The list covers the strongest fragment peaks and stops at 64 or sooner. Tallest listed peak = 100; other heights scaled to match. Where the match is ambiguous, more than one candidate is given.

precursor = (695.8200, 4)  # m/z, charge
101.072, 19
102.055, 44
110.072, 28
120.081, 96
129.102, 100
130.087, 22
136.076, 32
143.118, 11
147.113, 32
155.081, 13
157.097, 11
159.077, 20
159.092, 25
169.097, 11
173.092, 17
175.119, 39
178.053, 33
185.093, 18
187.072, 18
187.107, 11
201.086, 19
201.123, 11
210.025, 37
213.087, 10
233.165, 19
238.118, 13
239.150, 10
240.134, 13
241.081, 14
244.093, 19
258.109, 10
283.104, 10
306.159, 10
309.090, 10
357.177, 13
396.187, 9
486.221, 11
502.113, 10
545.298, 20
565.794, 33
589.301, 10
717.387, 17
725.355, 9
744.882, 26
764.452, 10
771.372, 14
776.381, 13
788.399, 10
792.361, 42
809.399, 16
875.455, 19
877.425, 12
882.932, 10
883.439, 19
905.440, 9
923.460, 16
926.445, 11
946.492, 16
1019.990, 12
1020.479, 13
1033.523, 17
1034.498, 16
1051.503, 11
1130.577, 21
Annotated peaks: {"y1 +R": 175.119, "y2 +M": 306.159, "y9++": 545.298, "y13++": 744.882, "y14++ +E": 809.399, "y15++ +F": 882.932, "y16++ +S": 926.445, "b2 +EA": 201.086, "b4 +VG": 357.177, "b5-H2O": 396.187, "a1": 102.055, "a2": 173.092, "int. GGQ(+0.98)": 244.093, "int. EAG": 258.109, "Imm-Q": 101.072, "Imm-F": 120.081, "y15++ iso1": 883.439}
Sequence: EAVGGQ(+0.98)EAGESFEGQVDLRGKEAEMR, probability 45%; alternatively EAVGGQEAGESFEGQVDLRGKEAEMR as its M+1 isotope, probability 45%
Either deamidation, or the instrument picked a heavier isotope.
Taxon: Homo sapiens; Neutral mass: 2779.251 Da

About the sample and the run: The sample is from Homo sapiens. Sample details: material: peripheral blood mononuclear cells; treatment: inflammatory stimulation plus dexamethasone; extract: cytoplasmic proteins. Digest: trypsin. Fragmentation method: HCD.